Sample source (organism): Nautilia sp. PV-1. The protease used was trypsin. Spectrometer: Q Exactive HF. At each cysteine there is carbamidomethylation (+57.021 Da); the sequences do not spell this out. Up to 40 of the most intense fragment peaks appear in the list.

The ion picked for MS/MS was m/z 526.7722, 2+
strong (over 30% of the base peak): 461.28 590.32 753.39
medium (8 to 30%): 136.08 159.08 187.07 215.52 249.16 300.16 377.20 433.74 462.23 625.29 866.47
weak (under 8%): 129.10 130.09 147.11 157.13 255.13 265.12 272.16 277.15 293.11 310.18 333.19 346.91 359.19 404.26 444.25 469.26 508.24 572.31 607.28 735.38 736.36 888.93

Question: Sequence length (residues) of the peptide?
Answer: Residues: 9.

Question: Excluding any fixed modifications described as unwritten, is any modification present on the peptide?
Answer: Modifications to report: none.

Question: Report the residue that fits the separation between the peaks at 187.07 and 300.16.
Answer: The gap is 113.09, which matches leucine or isoleucine (L/I), residue mass 113.08.

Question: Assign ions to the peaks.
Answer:
147.11 y1 +K
404.26 y3 +TR
461.28 y4 +G
590.32 y5 +E
753.39 y6 +Y
377.20 y6^2+
866.47 y7 +I
433.74 y7^2+
469.26 y8^2+ +A
187.07 b2 +DA
300.16 b3 +I
129.10 y1-H2O
130.09 y1-NH3
444.25 y4-NH3
572.31 y5-H2O
735.38 y6-H2O
736.36 y6-NH3
159.08 a2
272.16 a3
249.16 int(IY-CO)
265.12 int(YE-CO)
277.15 int(IY)
293.11 int(YE)
136.08 imm. Y

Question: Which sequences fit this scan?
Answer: DAIYEGTRK, very strong, 99%

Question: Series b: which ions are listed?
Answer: b2 and b3.

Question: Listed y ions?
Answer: y1, y3, y4, y5, y6, y7 and y8.

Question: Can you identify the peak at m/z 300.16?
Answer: Peak at m/z 300.16, assigned b3: the first 3 residues (DAI), charge 1+.

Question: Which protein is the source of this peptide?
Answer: Fumarate hydratase, alpha subunit (NAMH_1233, B9L5I8, Nautilia profundicola), residues 91 to 99.